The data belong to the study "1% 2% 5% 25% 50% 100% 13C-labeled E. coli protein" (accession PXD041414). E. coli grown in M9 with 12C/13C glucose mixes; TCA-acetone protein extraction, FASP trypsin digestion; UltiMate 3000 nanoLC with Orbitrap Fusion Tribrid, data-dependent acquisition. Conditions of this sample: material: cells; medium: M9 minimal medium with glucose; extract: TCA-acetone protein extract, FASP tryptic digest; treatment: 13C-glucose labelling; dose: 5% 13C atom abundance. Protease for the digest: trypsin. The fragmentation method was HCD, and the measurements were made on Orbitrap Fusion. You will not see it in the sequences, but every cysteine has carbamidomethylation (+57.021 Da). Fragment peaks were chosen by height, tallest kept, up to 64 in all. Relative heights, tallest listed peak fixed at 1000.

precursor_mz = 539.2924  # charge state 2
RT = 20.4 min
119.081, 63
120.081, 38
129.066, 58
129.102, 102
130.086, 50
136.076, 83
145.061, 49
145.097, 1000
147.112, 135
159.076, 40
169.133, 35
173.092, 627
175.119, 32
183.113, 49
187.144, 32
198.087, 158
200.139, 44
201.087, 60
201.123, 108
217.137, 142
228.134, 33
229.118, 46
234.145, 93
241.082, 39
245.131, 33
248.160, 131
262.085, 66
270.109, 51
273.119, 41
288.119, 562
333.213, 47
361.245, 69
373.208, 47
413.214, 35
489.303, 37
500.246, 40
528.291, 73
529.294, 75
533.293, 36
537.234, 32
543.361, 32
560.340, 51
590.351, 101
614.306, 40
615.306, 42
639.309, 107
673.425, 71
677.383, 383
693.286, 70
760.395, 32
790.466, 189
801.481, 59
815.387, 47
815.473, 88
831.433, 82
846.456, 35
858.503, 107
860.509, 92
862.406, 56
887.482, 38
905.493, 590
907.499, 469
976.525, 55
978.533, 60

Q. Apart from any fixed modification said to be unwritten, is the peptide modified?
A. Negative.

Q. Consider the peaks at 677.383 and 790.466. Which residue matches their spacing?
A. Observed 113.083, residue mass 113.084, matched to leucine or isoleucine (L/I).

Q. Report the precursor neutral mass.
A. The value is 1076.570 Da, the product of (m/z − 1.00728) and 2.

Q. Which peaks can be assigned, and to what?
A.
147.112: y_1 +K
248.160: y_2 +T
361.245: y_3 +L
489.303: y_4 +Q
590.351: y_5 +T
677.383: y_6 +S
790.466: y_7 +L
905.493: y_8 +D
976.525: y_9 +A
173.092: b_2 +TA
288.119: b_3 +D
129.102: y_1-H2O
130.086: y_1-NH3
887.482: y_8-H2O
270.109: b_3-H2O
145.097: a_2
183.113: internal-LS-H2O
201.123: internal-LS
229.118: internal-DL

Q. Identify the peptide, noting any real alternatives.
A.
1) TADLSTQLTK (confidence 99%)

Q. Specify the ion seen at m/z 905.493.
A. The peak at m/z 905.493 is y_8: the last 8 residues (DLSTQLTK), charge 1+.

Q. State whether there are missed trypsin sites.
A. No site was missed.

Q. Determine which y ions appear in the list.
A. y1, y2, y3, y4, y5, y6, y7, y8 and y9.

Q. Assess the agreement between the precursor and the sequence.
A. Error in ppm: -1.0 (calculated m/z 539.2930).